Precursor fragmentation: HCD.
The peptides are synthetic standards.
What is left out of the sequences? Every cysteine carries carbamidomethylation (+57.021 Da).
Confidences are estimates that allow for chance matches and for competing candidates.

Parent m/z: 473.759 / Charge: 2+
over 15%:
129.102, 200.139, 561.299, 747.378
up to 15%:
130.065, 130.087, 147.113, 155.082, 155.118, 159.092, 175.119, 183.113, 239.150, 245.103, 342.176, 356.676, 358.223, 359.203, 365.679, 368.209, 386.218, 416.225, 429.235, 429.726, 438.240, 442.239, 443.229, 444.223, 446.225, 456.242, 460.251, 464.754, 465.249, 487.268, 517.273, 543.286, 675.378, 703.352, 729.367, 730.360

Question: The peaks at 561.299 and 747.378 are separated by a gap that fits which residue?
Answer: Observed 186.079, residue mass 186.079, matched to tryptophan (W).

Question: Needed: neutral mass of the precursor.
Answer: M = (m/z − 1.00728) × 2 = 945.503 Da.

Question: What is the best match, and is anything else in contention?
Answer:
1. AKWTTPSR [high, 99%]

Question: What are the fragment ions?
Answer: [(175.119, "y_1"), (359.203, "y_3"), (460.251, "y_4"), (561.299, "y_5"), (747.378, "y_6"), (438.240, "y_7²⁺"), (200.139, "b_2"), (386.218, "b_3"), (487.268, "b_4"), (342.176, "y_3-NH3"), (442.239, "y_4-H2O"), (443.229, "y_4-NH3"), (543.286, "y_5-H2O"), (729.367, "y_6-H2O"), (365.679, "y_6-NH3²⁺"), (429.235, "y_7-H2O²⁺"), (429.726, "y_7-NH3²⁺"), (183.113, "b_2-NH3"), (368.209, "b_3-H2O"), (358.223, "a_3"), (464.754, "p-H2O²⁺"), (465.249, "p-NH3²⁺"), (517.273, "internal KWTT"), (159.092, "immonium W")]

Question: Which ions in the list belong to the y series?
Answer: y1, y3, y4, y5, y6 and y7.

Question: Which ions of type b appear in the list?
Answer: b2, b3 and b4.

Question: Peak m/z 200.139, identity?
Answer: What appears at m/z 200.139 is b_2, namely the first 2 residues (AK), charge 1+.